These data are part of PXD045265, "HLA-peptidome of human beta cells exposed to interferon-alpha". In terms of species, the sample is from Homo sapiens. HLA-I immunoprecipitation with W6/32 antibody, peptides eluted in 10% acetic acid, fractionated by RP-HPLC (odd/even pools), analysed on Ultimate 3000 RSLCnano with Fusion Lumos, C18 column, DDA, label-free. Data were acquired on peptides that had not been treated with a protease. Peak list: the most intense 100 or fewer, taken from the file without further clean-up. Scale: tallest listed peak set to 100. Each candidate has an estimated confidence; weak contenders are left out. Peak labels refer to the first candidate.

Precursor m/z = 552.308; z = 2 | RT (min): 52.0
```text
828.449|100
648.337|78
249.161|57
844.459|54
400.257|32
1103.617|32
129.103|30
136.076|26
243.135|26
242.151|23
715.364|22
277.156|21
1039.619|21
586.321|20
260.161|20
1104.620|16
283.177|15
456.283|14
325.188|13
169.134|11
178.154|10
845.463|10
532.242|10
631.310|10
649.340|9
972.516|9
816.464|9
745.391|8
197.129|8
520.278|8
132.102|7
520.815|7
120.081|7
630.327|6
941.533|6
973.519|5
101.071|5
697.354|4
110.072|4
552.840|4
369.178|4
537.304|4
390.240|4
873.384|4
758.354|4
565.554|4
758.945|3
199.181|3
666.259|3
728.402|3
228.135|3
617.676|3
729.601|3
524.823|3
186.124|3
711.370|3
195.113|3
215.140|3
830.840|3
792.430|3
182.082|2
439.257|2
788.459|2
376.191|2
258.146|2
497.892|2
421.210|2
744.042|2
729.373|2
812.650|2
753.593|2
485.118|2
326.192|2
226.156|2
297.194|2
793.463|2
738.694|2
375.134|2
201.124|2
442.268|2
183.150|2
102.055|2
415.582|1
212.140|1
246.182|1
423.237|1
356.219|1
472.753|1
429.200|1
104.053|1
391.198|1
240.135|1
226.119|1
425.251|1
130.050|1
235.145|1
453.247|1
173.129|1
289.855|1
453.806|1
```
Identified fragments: Q immonium = 101.07 | E immonium = 102.06 | y1 = 132.10 | Y immonium = 136.08 | b2-H2O = 240.14 | y2-H2O = 242.15 | y2-NH3 = 243.14 | b2 = 258.15 | y2 = 260.16 | int(VQP) = 325.19 | int(VQP) isotope = 326.19 | int(YVQ) = 391.20 | b3 = 421.21 | y4-NH3 = 439.26 | int(QPVQ) = 453.25 | y4 = 456.28 | b4 = 520.28 | b5-H2O = 630.33 | b5-NH3 = 631.31 | b5 = 648.34 | b5 isotope = 649.34 | b6 = 745.39 | a7 = 816.46 | b7 = 844.46 | b7 isotope = 845.46 | b8 = 972.52 | b8 isotope = 973.52 | p = 1103.62 | p isotope = 1104.62
Leading candidate: KEYVQPVQL
Match probability: 0.99
Competing matches: none
Monoisotopic mass: 1102.6023 Da
Share of listed intensity explained: 44%
Protein: Son of sevenless homolog 2 (SOS2, Q07890)
Species: Homo sapiens
Measured neutral mass: 1102.601 Da